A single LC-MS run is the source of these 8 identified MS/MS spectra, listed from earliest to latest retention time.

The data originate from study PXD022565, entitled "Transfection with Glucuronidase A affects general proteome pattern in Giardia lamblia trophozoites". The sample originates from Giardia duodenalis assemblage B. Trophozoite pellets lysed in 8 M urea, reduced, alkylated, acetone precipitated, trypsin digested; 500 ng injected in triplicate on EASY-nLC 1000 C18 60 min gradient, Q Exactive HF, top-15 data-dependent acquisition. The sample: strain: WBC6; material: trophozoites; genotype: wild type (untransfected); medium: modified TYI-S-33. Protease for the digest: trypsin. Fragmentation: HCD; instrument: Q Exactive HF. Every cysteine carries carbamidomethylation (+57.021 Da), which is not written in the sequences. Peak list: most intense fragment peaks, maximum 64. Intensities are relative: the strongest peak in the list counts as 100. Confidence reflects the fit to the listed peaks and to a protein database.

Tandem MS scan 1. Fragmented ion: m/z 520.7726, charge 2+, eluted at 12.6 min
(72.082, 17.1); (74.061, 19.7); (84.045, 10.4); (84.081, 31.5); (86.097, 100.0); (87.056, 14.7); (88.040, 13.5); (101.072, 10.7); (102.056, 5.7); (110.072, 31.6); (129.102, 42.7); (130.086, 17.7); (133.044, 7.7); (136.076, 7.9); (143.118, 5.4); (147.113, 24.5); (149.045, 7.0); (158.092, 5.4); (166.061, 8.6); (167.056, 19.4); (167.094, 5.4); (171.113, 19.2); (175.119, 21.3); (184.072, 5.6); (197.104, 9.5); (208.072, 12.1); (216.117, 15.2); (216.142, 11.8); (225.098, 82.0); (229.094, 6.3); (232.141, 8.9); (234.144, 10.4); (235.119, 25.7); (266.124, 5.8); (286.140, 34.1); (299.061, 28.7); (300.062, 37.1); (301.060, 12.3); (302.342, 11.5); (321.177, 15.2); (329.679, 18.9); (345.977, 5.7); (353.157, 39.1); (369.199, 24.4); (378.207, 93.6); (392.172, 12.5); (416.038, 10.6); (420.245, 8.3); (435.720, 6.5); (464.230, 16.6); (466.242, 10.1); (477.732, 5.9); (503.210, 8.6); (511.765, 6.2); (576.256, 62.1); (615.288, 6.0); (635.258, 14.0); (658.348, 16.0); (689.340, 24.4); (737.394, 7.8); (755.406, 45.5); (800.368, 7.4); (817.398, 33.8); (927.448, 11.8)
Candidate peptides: {"LGDPHTVSSK": "99%"}
Intensity explained: 52%
Backbone bonds with an ion: 8 of 9
Species: Giardia duodenalis
Neutral mass: 1039.531 Da
Order taken from the database: H5-T6
Interpreted peaks: 72.082 = V immonium, 74.061 = T immonium, 84.081 = K-NH3 immonium, 86.097 = L/I immonium, 88.040 = D immonium, 110.072 = H immonium, 129.102 = y(1)-H2O, 130.086 = y(1)-NH3, 143.118 = a(2), 147.113 = y(1), 171.113 = b(2), 234.144 = y(2), 235.119 = internal PH, 286.140 = b(3), 321.177 = y(3), 329.679 = y(6)(2+), 369.199 = y(7)-H2O(2+), 378.207 = y(7)(2+), 420.245 = y(4), 435.720 = y(8)(2+), 464.230 = y(9)(2+), 511.765 = precursor-H2O(2+), 658.348 = y(6), 737.394 = y(7)-H2O, 755.406 = y(7), 927.448 = y(9)
Another precursor seems to contribute: SHQLPGSCR/2 at m/z 521.25, with 175.119 = y(1), 225.098 = b(2), 353.157 = b(3), 466.242 = b(4), 576.256 = y(5), 689.340 = y(6), 817.398 = y(7)

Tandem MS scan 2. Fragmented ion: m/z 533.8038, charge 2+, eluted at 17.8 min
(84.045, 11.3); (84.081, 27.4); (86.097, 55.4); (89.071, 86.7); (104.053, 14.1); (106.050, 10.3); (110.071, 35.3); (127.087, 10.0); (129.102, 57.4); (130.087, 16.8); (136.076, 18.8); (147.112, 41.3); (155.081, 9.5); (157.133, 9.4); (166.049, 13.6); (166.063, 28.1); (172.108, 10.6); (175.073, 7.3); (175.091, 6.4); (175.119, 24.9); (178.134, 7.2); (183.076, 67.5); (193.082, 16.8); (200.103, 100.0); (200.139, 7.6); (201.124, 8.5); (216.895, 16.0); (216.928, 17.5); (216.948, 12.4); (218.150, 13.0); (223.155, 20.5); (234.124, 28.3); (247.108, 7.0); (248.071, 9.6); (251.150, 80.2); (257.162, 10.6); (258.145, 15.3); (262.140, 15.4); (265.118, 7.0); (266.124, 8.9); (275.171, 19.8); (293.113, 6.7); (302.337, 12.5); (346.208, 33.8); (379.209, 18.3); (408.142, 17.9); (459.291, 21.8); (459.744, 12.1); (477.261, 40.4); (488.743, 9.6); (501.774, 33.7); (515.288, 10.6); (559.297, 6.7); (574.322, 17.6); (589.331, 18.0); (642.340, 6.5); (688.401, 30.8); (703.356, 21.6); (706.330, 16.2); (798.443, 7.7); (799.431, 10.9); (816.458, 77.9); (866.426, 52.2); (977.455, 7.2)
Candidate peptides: {"LHQVTEAIR": "99%"}
Intensity explained: 29%
Backbone bonds with an ion: 5 of 8
Neutral mass: 1065.593 Da
Order taken from the database: T5-I8
Interpreted peaks: 84.045 = E-H2O immonium, 86.097 = L/I immonium, 110.071 = H immonium, 175.119 = y(1), 223.155 = a(2), 251.150 = b(2), 379.209 = b(3), 477.261 = y(8)(2+), 589.331 = y(5), 688.401 = y(6), 798.443 = y(7)-H2O, 799.431 = y(7)-NH3, 816.458 = y(7)

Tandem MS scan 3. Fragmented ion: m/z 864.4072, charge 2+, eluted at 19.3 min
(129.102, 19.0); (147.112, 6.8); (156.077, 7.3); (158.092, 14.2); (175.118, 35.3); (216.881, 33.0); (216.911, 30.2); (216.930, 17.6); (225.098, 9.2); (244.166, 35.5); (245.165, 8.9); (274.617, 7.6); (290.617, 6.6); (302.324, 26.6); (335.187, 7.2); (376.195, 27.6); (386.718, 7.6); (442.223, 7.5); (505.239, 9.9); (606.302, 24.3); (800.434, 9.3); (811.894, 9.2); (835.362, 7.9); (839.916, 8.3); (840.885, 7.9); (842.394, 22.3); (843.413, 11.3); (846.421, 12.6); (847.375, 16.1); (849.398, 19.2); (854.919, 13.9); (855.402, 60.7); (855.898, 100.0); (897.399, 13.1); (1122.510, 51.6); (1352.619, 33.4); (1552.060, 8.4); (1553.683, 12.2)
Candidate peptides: {"FSSQRPQGFTSESNR": "90%"}
Intensity explained: 50%
Backbone bonds with an ion: 5 of 14
Neutral mass: 1726.800 Da
Order taken from the database: F1-R5, P6-Q7, G8-S11, S13-N14
Interpreted peaks: 158.092 = y(1)-NH3, 175.118 = y(1), 376.195 = y(3), 505.239 = y(4), 606.302 = b(5), 855.402 = precursor-H2O(2+), 855.898 = precursor-NH3(2+), 897.399 = y(8), 1122.510 = y(10), 1352.619 = b(12), 1553.683 = b(14)

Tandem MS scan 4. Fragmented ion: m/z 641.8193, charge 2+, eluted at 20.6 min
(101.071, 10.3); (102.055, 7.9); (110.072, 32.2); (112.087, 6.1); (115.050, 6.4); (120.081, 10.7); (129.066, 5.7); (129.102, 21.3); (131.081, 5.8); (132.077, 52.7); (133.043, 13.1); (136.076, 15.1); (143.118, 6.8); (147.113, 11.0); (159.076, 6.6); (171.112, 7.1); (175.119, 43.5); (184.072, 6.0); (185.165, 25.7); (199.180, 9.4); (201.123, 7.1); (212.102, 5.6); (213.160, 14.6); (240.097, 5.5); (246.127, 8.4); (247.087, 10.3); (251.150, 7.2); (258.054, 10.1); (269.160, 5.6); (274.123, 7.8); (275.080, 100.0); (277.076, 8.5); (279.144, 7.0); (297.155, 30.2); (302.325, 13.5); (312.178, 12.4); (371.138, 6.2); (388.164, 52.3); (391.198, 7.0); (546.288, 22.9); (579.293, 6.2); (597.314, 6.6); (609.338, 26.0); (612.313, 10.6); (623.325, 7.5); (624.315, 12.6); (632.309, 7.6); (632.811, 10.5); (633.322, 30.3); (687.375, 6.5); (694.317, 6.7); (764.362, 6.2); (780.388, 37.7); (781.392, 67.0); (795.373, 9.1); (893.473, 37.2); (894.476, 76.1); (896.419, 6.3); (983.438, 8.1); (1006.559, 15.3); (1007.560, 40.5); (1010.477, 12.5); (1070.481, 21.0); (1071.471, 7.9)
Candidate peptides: {"VLSSTTDMTATR": "90%"}
Intensity explained: 14%
Backbone bonds with an ion: 7 of 11
Species: Giardia duodenalis
Neutral mass: 1281.624 Da
Order taken from the database: V1-L2, M8-T11
Interpreted peaks: 112.087 = R-NH3 immonium, 175.119 = y(1), 185.165 = a(2), 213.160 = b(2), 579.293 = y(5), 632.811 = precursor-H2O(2+), 694.317 = y(6), 795.373 = y(7), 896.419 = y(8), 983.438 = y(9), 1070.481 = y(10)
Another precursor seems to contribute: NCIIFSPHHR/2 at m/z 640.82, with 275.080 = b(2), 312.178 = y(2), 388.164 = b(3), 546.288 = y(4), 633.322 = y(5), 780.388 = y(6), 893.473 = y(7), 1006.559 = y(8)

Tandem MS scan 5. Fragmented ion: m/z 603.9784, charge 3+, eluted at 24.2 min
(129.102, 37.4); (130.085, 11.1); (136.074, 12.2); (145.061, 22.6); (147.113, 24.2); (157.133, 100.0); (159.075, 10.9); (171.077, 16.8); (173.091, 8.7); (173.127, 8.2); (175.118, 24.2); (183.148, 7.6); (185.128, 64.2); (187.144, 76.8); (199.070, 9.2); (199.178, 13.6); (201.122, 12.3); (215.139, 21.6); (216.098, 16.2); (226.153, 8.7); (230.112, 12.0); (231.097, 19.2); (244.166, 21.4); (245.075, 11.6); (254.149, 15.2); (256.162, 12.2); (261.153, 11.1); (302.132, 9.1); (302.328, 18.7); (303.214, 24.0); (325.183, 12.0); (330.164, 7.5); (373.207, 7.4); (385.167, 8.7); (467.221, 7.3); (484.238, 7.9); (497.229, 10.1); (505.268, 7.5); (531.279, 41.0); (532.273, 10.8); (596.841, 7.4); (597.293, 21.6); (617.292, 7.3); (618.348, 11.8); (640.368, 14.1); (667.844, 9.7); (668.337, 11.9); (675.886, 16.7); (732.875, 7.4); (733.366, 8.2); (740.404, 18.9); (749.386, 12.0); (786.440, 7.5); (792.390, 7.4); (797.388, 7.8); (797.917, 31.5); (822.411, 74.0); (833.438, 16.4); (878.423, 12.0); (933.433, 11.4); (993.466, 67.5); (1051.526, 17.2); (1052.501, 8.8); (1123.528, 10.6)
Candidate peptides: {"SGADEASGLRGQVAHLNK": "90%"}
Intensity explained: 19%
Backbone bonds with an ion: 8 of 17
Neutral mass: 1808.913 Da
Order taken from the database: S1-G2, G8-L16
Interpreted peaks: 129.102 = y(1)-H2O, 130.085 = y(1)-NH3, 145.061 = b(2), 147.113 = y(1), 216.098 = b(3), 261.153 = y(2), 596.841 = y(11)(2+), 640.368 = y(12)(2+), 675.886 = y(13)(2+), 740.404 = y(14)(2+), 797.917 = y(15)(2+), 833.438 = y(16)(2+)

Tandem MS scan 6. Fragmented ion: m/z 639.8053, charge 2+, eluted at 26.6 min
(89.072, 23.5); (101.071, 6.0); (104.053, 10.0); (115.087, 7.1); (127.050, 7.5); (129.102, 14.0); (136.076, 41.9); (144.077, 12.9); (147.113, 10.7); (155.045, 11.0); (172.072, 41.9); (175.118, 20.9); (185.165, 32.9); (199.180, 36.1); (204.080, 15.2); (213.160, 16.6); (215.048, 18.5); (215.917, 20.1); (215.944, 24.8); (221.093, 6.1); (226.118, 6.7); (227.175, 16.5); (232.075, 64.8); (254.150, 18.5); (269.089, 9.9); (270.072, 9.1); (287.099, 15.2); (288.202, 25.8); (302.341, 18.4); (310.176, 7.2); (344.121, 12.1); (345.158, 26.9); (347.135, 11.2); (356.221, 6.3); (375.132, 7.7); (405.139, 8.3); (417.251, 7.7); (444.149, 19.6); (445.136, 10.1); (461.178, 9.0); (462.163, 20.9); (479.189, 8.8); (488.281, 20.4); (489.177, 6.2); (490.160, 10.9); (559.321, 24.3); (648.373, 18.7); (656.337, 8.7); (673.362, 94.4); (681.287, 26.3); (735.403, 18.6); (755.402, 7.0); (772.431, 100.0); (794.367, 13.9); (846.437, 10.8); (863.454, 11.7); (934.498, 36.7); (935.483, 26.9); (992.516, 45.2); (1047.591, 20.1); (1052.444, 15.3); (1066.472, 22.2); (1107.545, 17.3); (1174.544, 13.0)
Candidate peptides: {"NGDGYVNAAELR": "99%"}
Intensity explained: 45%
Backbone bonds with an ion: 10 of 11
Species: Giardia duodenalis
Neutral mass: 1277.596 Da
Order taken from the database: N1-G2
Interpreted peaks: 136.076 = Y immonium, 144.077 = a(2), 155.045 = b(2)-NH3, 172.072 = b(2), 175.118 = y(1), 221.093 = internal GY, 269.089 = b(3)-H2O, 270.072 = b(3)-NH3, 287.099 = b(3), 288.202 = y(2), 344.121 = b(4), 417.251 = y(3), 488.281 = y(4), 489.177 = b(5)-H2O, 490.160 = b(5)-NH3, 559.321 = y(5), 656.337 = y(6)-NH3, 673.362 = y(6), 755.402 = y(7)-NH3, 772.431 = y(7), 935.483 = y(8), 992.516 = y(9), 1107.545 = y(10)

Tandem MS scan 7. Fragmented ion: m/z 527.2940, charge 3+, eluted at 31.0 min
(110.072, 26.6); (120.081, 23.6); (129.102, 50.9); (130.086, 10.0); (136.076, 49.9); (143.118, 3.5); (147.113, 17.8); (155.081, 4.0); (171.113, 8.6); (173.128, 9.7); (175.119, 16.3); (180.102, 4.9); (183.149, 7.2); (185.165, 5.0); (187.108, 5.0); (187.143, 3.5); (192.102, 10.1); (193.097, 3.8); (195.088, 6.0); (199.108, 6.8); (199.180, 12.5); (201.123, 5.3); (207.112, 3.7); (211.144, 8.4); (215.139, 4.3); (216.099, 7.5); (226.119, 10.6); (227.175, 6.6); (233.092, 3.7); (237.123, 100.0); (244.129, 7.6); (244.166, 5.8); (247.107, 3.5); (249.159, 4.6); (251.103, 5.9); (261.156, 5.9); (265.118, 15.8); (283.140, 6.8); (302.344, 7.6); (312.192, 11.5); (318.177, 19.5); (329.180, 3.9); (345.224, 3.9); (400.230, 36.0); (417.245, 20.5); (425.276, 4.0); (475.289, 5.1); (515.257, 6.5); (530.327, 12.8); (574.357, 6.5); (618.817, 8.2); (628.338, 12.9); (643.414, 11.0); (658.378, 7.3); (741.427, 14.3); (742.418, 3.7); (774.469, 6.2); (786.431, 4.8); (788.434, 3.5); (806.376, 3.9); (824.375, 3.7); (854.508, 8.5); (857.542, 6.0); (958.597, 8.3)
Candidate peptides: {"TYGGDKTTILLVGNK": "99%"}
Intensity explained: 52%
Backbone bonds with an ion: 10 of 14
Species: Giardia duodenalis
Neutral mass: 1578.860 Da
Order taken from the database: T1-Y2, G3-K6
Interpreted peaks: 129.102 = y(1)-H2O, 130.086 = y(1)-NH3, 136.076 = Y immonium, 147.113 = y(1), 187.143 = internal TI-CO, 199.180 = internal IL-CO, 215.139 = internal TI, 227.175 = internal IL, 237.123 = a(2), 244.129 = y(2)-NH3, 247.107 = b(2)-H2O, 261.156 = y(2), 265.118 = b(2), 318.177 = y(3), 417.245 = y(4), 530.327 = y(5), 643.414 = y(6), 658.378 = y(13)(2+), 806.376 = b(8)-H2O, 824.375 = b(8), 857.542 = y(8), 958.597 = y(9)

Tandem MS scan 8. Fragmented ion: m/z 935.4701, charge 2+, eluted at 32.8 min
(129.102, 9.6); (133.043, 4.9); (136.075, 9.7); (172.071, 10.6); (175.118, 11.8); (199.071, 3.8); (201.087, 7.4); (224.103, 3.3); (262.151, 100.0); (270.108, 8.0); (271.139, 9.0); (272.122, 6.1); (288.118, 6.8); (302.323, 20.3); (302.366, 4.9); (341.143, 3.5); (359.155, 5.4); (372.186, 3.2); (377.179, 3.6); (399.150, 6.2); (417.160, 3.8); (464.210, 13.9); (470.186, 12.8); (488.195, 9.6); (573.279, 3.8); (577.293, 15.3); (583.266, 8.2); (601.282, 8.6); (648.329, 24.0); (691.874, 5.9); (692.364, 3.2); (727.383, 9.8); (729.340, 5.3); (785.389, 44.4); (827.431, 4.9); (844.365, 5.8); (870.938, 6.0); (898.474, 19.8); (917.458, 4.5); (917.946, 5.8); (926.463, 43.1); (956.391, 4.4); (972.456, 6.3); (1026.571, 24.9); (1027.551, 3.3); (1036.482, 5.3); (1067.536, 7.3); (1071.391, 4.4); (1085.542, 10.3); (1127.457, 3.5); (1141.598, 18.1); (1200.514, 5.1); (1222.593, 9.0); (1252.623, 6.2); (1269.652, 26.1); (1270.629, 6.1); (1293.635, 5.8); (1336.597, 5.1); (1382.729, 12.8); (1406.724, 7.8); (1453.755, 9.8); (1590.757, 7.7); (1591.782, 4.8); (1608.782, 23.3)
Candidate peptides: {"ESAEALQDKLHALSDSR": "99%"}
Intensity explained: 81%
Backbone bonds with an ion: 16 of 16
Neutral mass: 1868.926 Da
Order taken from the database: none
Interpreted peaks: 175.118 = y(1), 199.071 = b(2)-H2O, 201.087 = internal AE, 262.151 = y(2), 270.108 = b(3)-H2O, 272.122 = internal AEA, 288.118 = b(3), 359.155 = internal SAEA, 372.186 = internal QDK, 377.179 = y(3), 399.150 = b(4)-H2O, 417.160 = b(4), 464.210 = y(4), 470.186 = b(5)-H2O, 488.195 = b(5), 577.293 = y(5), 583.266 = b(6)-H2O, 601.282 = b(6), 648.329 = y(6), 691.874 = y(12)(2+), 727.383 = y(13)(2+), 729.340 = b(7), 785.389 = y(7), 827.431 = y(15)(2+), 844.365 = b(8), 870.938 = y(16)(2+), 898.474 = y(8), 926.463 = precursor-H2O(2+), 972.456 = b(9), 1026.571 = y(9), 1067.536 = b(10)-H2O, 1085.542 = b(10), 1141.598 = y(10), 1222.593 = b(11), 1252.623 = y(11)-NH3, 1269.652 = y(11), 1293.635 = b(12), 1382.729 = y(12), 1406.724 = b(13), 1453.755 = y(13), 1590.757 = b(15)-H2O, 1608.782 = b(15)